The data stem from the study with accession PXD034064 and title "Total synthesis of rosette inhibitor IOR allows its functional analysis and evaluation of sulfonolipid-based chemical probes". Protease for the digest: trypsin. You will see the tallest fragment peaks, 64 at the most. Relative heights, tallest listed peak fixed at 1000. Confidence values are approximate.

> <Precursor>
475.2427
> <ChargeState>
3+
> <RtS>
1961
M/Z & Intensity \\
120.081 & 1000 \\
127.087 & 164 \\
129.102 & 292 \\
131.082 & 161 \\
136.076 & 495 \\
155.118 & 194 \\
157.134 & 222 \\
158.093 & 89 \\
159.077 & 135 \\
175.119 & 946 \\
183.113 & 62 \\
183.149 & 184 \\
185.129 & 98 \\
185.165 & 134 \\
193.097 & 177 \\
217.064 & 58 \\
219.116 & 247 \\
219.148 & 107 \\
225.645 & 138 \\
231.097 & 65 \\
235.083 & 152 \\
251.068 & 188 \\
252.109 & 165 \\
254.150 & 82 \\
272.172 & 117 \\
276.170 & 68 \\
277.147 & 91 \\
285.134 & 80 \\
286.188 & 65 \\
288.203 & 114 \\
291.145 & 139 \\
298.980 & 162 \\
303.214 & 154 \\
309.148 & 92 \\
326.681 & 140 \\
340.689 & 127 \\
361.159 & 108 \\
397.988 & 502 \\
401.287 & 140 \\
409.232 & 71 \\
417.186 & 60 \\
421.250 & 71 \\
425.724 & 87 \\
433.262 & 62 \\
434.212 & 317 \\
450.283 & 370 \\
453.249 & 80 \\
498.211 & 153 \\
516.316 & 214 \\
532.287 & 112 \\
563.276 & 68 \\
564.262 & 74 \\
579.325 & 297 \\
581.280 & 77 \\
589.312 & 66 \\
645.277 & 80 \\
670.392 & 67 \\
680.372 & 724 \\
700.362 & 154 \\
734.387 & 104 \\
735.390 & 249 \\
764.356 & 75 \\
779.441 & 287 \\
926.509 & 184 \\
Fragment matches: immonium F = 120.081, y1-NH3 = 158.093, y1 = 175.119, b2-CH4SO = 183.113, a2 = 219.116, y3++ = 225.645, TE internal = 231.097, NH internal = 252.109, FK internal = 276.170, HF internal = 285.134, y2-NH3 = 286.188, y2 = 303.214, y5++ = 340.689, b4-CH4SO = 434.212, y3 = 450.283, b4 = 498.211, y8++ = 532.287, y4 = 579.325, b5-CH4SO = 581.280, y9++ = 589.312, b5 = 645.277, y5 = 680.372, y6 = 779.441, y7 = 926.509
Possible peptides:
1. M(ox)VNHFVTEFKR - 99%
Modified residues: oxidation on M1 | Formula: C64H98N18O17S | Intensity explained: 50% | Bonds covered: 9 of 10 | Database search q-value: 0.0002 | Residues whose order the peaks leave open: M1-V2